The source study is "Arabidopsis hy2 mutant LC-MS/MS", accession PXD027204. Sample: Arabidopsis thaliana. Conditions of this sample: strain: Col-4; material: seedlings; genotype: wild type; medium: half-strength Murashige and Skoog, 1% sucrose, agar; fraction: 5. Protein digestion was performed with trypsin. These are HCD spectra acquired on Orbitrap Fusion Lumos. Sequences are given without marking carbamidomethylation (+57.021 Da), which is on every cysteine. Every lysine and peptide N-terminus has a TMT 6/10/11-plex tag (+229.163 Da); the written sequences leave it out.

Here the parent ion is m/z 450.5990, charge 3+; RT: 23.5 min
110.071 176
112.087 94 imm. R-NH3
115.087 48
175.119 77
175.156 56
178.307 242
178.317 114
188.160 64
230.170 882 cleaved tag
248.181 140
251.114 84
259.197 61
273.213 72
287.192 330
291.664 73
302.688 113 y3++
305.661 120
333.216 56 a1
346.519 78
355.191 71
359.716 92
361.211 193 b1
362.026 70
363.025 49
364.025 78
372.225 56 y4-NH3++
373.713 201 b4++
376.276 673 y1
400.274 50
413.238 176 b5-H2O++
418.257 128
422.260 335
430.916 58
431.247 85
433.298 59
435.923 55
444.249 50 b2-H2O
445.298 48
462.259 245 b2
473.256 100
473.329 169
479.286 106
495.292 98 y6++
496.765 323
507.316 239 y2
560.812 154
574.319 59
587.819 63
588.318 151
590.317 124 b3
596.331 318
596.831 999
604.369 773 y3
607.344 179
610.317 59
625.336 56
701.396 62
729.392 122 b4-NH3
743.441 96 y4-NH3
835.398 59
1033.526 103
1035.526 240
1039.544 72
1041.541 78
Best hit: MTQRPMK
P(correct): 99%
Other candidates: none close
Modified residues: only the fixed ones | Error: +2.0 ppm | Explained intensity: 40% | Neutral mass: 1348.775 Da | Residues whose order the peaks leave open: none